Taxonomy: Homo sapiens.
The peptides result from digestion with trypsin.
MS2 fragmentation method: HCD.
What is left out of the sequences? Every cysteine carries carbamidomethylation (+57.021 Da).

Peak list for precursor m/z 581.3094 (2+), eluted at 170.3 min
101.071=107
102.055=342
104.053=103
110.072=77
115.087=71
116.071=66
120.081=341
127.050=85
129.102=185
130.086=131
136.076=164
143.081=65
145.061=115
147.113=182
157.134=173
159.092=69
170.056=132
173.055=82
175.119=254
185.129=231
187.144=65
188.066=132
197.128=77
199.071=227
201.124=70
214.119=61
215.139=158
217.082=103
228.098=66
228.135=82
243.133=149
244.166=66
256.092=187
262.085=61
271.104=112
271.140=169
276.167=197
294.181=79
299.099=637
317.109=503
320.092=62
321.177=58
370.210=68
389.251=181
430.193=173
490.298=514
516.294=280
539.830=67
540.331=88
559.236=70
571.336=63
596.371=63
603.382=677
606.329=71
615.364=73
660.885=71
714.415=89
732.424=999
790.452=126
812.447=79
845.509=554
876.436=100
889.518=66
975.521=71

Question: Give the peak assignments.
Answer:
y1 +R 175.119
y2 +T 276.167
y3 +L 389.251
y4 +T 490.298
y5 +I 603.382
y6 +E 732.424
y7 +L 845.509
b2 +[Carbamyl]-GS 188.066
b3 +E 317.109
b4 +L 430.193
b5 +E 559.236
y6-H2O 714.415
b2-H2O 170.056
b3-H2O 299.099
int IT-CO 187.144
int IT-H2O 197.128
int SE-H2O 199.071
int IT 215.139
int SE 217.082
int EL 243.133
imm. E 102.055

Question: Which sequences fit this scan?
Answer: {"[Carbamyl]-GSELEITLTR": 0.99}

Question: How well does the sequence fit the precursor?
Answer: The m/z calculates to 581.3091, so the error is +0.5 ppm.

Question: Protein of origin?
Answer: Isoleucine--tRNA ligase, cytoplasmic (IARS1, P41252), residues 1062 to 1071.

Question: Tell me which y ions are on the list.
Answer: y1, y2, y3, y4, y5, y6 and y7.

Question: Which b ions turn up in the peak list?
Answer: b2, b3, b4 and b5.